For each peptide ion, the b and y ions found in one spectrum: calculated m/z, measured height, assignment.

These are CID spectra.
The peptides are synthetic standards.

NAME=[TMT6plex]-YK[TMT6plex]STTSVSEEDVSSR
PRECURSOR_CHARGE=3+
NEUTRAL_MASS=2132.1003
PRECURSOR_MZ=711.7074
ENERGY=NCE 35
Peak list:
- (349.183) 2 y3
- (375.749) 4 b2^2+
- (393.234) 4 b1
- (419.265) 3 b3^2+
- (448.251) 42 y4
- (469.789) 8 b4^2+
- (520.313) 9 b5^2+
- (563.278) 7 y5
- (563.829) 26 b6^2+
- (598.276) 1 y11^2+
- (613.363) 12 b7^2+
- (648.799) 2 y12^2+
- (656.879) 13 b8^2+
- (692.321) 7 y6
- (721.401) 8 b9^2+
- (750.491) 1 b2
- (785.922) 8 b10^2+
- (821.364) 5 y7
- (843.435) 100 b11^2+
- (870.944) 3 y14^2+
- (892.970) 10 b12^2+
- (908.396) 14 y8
- (936.486) 3 b13^2+
- (938.571) 1 b4
- (980.002) 8 b14^2+
- (1007.464) 4 y9
- (1094.496) 4 y10
- (1195.544) 3 y11
- (1383.623) 1 y13

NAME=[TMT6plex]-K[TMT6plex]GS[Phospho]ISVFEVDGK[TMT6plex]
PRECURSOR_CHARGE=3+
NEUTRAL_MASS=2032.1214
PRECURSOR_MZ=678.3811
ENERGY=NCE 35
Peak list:
- (294.218) 2 b1^2+
- (322.728) 3 b2^2+
- (376.276) 17 y1
- (406.228) 3 b3^2+
- (433.297) 50 y2
- (462.255) 1 y6^2+
- (462.770) 4 b4^2+
- (506.286) 15 b5^2+
- (511.790) 2 y7^2+
- (548.324) 33 y3
- (555.820) 7 b6^2+
- (587.428) 6 b1
- (611.848) 6 y9^2+
- (629.354) 100 b7^2+
- (644.450) 24 b2
- (647.393) 51 y4
- (693.875) 41 b8^2+
- (695.347) 14 y10^2+
- (723.858) 2 y11^2+
- (743.410) 24 b9^2+
- (776.435) 17 y5
- (800.923) 41 b10^2+
- (811.448) 2 b3
- (829.434) 5 b11^2+
- (923.504) 32 y6
- (924.532) 15 b4
- (1011.564) 2 b5
- (1022.572) 10 y7
- (1109.604) 7 y8
- (1110.632) 3 b6
- (1222.688) 4 y9

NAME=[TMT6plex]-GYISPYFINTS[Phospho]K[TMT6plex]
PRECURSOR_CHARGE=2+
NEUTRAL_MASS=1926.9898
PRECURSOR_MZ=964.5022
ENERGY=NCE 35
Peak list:
- (376.276) 6 y1
- (450.255) 3 b2
- (563.339) 4 b3
- (650.371) 7 b4
- (758.365) 2 y4
- (821.410) 1 y11^2+
- (871.449) 100 y5
- (910.487) 4 b6
- (1018.517) 1 y6
- (1057.556) 3 b7
- (1170.640) 3 b8
- (1181.581) 4 y7
- (1278.633) 3 y8
- (1284.683) 2 b9
- (1365.665) 2 y9

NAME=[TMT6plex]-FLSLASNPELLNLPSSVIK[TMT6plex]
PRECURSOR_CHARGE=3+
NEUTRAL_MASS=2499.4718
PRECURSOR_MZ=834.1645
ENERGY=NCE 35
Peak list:
- (376.276) 17 y1
- (377.239) 6 b1
- (430.276) 10 y6^2+
- (486.818) 3 y7^2+
- (489.360) 42 y2
- (490.323) 9 b2
- (577.355) 1 b3
- (588.428) 7 y3
- (600.382) 3 y9^2+
- (656.924) 3 y10^2+
- (675.460) 4 y4
- (690.439) 3 b4
- (721.445) 4 y11^2+
- (761.476) 9 b5
- (762.492) 4 y5
- (769.971) 10 y12^2+
- (848.508) 1 b6
- (859.545) 100 y6
- (906.027) 3 y15^2+
- (962.551) 16 b7
- (972.629) 6 y7
- (1086.672) 7 y8
- (1188.646) 3 b9
- (1199.756) 1 y9
- (1301.730) 3 b10
- (1414.814) 4 b11
- (1528.857) 1 b12
- (1641.941) 10 b13

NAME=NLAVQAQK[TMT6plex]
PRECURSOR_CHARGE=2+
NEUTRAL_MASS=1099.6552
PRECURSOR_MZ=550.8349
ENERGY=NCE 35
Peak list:
- (228.134) 28 b2
- (299.171) 50 b3
- (352.219) 10 y4^2+
- (376.276) 100 y1
- (398.240) 60 b4
- (401.753) 8 y5^2+
- (437.271) 29 y6^2+
- (493.813) 20 y7^2+
- (504.334) 80 y2
- (526.298) 54 b5
- (575.371) 65 y3
- (597.336) 37 b6
- (703.430) 99 y4
- (725.394) 34 b7
- (802.498) 37 y5
- (873.536) 23 y6

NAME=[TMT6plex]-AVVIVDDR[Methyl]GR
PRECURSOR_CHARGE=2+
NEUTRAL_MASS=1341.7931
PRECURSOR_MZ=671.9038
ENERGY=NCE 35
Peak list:
- (232.140) 3 y2
- (301.207) 12 b1
- (316.659) 2 y5^2+
- (400.276) 16 b2
- (402.257) 67 y3
- (422.735) 2 y7^2+
- (472.270) 2 y8^2+
- (499.344) 47 b3
- (517.284) 56 y4
- (521.804) 1 y9^2+
- (556.337) 2 b8^2+
- (584.848) 28 b9^2+
- (612.428) 24 b4
- (632.311) 22 y5
- (711.497) 10 b5
- (731.379) 4 y6
- (826.524) 100 b6
- (844.464) 8 y7
- (941.551) 95 b7
- (943.532) 14 y8
- (1042.600) 4 y9
- (1111.667) 4 b8
- (1168.689) 7 b9

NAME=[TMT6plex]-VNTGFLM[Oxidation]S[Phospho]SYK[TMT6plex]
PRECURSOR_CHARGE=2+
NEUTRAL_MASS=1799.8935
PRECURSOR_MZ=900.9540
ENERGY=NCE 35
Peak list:
- (329.239) 22 b1
- (376.276) 58 y1
- (443.282) 18 b2
- (527.248) 1 y6^2+
- (539.339) 16 y2
- (544.329) 19 b3
- (600.782) 10 y7^2+
- (601.351) 12 b4
- (626.371) 79 y3
- (629.293) 7 y8^2+
- (679.817) 10 y9^2+
- (736.838) 36 y10^2+
- (748.419) 39 b5
- (793.369) 34 y4
- (861.503) 100 b6
- (940.405) 9 y5
- (1008.539) 16 b7
- (1053.489) 7 y6
- (1175.537) 1 b8
- (1200.557) 13 y7
- (1257.579) 9 y8
- (1262.569) 1 b9
- (1358.626) 9 y9
- (1425.632) 10 b10
- (1472.669) 18 y10

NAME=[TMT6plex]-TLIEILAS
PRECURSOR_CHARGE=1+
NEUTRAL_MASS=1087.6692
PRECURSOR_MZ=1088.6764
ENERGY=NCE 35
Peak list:
- (331.218) 2 b1
- (444.302) 8 b2
- (557.386) 15 b3
- (686.429) 58 b4
- (799.513) 79 b5
- (912.597) 100 b6
- (983.634) 99 b7

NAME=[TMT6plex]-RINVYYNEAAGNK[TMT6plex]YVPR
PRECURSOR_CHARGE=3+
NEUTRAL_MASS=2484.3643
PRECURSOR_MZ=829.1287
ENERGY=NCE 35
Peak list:
- (272.172) 11 y2
- (307.203) 2 b3^2+
- (371.240) 4 y3
- (386.271) 9 b1
- (438.269) 8 b5^2+
- (446.284) 9 y5^2+
- (499.355) 4 b2
- (503.306) 4 y6^2+
- (519.800) 6 b6^2+
- (531.817) 11 y7^2+
- (534.303) 9 y4
- (567.335) 15 y8^2+
- (576.822) 25 b7^2+
- (602.854) 100 y9^2+
- (613.398) 2 b3
- (641.343) 42 b8^2+
- (667.375) 13 y10^2+
- (676.862) 45 b9^2+
- (712.467) 32 b4
- (724.396) 11 y11^2+
- (740.891) 9 b11^2+
- (797.912) 11 b12^2+
- (805.928) 11 y12^2+
- (875.530) 9 b5
- (887.460) 19 y13^2+
- (891.561) 8 y5
- (936.994) 9 y14^2+
- (976.541) 28 b13^2+
- (994.015) 23 y15^2+
- (1005.604) 6 y6
- (1038.593) 11 b6
- (1050.557) 62 y16^2+
- (1058.073) 66 b14^2+
- (1062.626) 28 y7
- (1107.607) 70 b15^2+
- (1133.663) 25 y8
- (1152.636) 8 b7
- (1156.134) 57 b16^2+
- (1204.700) 17 y9
- (1281.679) 28 b8
- (1333.743) 4 y10
- (1352.716) 4 b9
- (1423.753) 4 b10
- (1447.786) 4 y11
- (1594.818) 4 b12
- (1610.849) 2 y12

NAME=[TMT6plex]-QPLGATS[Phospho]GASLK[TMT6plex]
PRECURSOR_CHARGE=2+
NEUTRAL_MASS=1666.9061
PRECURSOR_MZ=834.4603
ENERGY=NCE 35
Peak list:
- (358.229) 100 b1
- (376.276) 76 y1
- (455.282) 4 b2
- (486.752) 10 y7^2+
- (489.360) 27 y2
- (522.270) 5 y8^2+
- (550.781) 6 y9^2+
- (568.366) 26 b3
- (576.392) 28 y3
- (607.323) 16 y10^2+
- (625.387) 11 b4
- (647.429) 18 y4
- (655.850) 9 y11^2+
- (696.424) 42 b5
- (704.450) 72 y5
- (797.472) 33 b6
- (871.449) 9 y6
- (964.470) 3 b7
- (972.496) 5 y7
- (1021.492) 9 b8
- (1043.534) 4 y8
- (1092.529) 16 b9
- (1100.555) 24 y9
- (1179.561) 8 b10
- (1213.639) 43 y10
- (1292.645) 16 b11
- (1310.692) 54 y11